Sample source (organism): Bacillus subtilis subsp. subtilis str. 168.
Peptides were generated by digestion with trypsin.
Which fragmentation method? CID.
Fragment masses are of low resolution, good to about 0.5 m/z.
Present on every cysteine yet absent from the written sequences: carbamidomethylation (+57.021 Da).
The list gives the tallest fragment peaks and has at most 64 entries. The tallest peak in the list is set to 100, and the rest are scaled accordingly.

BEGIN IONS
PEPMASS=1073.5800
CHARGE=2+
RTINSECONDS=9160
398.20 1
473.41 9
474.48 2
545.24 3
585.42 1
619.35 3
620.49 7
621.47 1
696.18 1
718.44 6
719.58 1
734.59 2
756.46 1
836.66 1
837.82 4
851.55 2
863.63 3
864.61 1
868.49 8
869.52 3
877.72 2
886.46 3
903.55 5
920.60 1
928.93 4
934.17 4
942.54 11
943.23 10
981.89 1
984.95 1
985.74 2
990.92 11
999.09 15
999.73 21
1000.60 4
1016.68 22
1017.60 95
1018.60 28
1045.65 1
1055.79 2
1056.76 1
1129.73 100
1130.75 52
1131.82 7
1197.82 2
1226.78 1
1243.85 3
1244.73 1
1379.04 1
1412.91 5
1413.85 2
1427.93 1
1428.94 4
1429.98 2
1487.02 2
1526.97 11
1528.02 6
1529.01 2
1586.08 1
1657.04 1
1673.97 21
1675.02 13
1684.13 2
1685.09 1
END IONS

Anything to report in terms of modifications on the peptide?
No, there is none to report.

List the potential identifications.
HEPVGVVGQIIPWNFPLLM
Chance of being right: 0.99

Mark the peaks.
- y4, 473.41
- y5, 620.49
- y7, 920.60
- y8, 1017.60
- y9, 1130.75
- y10, 1243.85
- y12, 1428.94
- b6, 619.35
- b7, 718.44
- b10, 1016.68
- b11, 1129.73
- b13, 1412.91
- b14, 1526.97
- b15, 1673.97
- b17++, 942.54
- b18++, 999.09
- b9-NH3, 886.46
- y8-H2O or b10-NH3, 999.73
- y4 iso1, 474.48
- y5 iso1, 621.47
- b7 iso1, 719.58
- y8 iso1, 1018.60
- y9 iso1, 1131.82
- y10 iso1, 1244.73
- b13 iso1, 1413.85
- y12 iso1, 1429.98
- b15 iso1, 1675.02

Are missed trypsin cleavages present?
No site was missed.

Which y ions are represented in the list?
y4, y5, y7, y8, y9, y10 and y12.